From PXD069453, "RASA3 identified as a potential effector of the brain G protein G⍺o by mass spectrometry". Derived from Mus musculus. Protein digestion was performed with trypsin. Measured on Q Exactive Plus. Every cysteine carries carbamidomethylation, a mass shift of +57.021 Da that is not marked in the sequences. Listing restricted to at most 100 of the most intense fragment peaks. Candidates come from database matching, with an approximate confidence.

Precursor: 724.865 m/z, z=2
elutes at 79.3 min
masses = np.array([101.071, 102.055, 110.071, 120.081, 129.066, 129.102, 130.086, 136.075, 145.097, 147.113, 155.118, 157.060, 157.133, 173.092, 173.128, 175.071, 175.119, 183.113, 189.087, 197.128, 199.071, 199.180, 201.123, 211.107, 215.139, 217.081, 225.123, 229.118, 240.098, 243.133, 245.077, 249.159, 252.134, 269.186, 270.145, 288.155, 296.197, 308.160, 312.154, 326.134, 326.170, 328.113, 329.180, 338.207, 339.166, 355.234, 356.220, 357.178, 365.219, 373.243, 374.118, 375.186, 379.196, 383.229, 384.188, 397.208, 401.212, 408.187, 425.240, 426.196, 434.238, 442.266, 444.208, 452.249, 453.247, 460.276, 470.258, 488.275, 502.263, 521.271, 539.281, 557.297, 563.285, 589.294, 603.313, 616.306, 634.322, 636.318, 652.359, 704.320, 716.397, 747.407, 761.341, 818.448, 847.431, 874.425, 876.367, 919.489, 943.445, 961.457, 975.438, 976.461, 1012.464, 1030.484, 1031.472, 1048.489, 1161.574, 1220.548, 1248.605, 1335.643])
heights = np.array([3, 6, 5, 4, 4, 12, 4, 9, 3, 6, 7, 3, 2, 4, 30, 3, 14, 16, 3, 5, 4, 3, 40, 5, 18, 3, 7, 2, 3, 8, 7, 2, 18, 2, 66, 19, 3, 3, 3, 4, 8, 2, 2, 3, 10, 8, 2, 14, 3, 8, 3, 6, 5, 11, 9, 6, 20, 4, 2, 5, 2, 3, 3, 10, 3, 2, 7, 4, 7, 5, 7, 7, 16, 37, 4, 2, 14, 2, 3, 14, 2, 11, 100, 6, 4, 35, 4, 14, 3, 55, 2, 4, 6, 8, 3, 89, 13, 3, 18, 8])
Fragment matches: Imm-E (102.06), int. SS-H2O (157.06), a2 (173.13), int. SS (175.07), y1 (175.12), b2-H2O (183.11), int. ST (189.09), b2 (201.12), b3-H2O (270.15), b3 (288.16), int. SSLS (375.19), b4-H2O (383.23), y3-NH3 (384.19), y3 (401.21), a5 (460.28), b5-H2O (470.26), b5 (488.28), y4 (502.26), b6-H2O (557.30), y5 (589.29), y6 (704.32), y7 (761.34), y8 (874.43), y9-H2O (943.45), y9 (961.46), y10-H2O (1030.48), y10 (1048.49), y11 (1161.57), y12 (1248.61), y13 (1335.64)
Proposed peptides: {"LSSLSSLGDSTPER": "very strong"}
Formula: C59H101N17O25; Backbone bonds with an ion: 12 of 13; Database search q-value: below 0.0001; Protein: Rho guanine nucleotide exchange factor 11 (Arhgef11, Q68FM7); Taxon: Mus musculus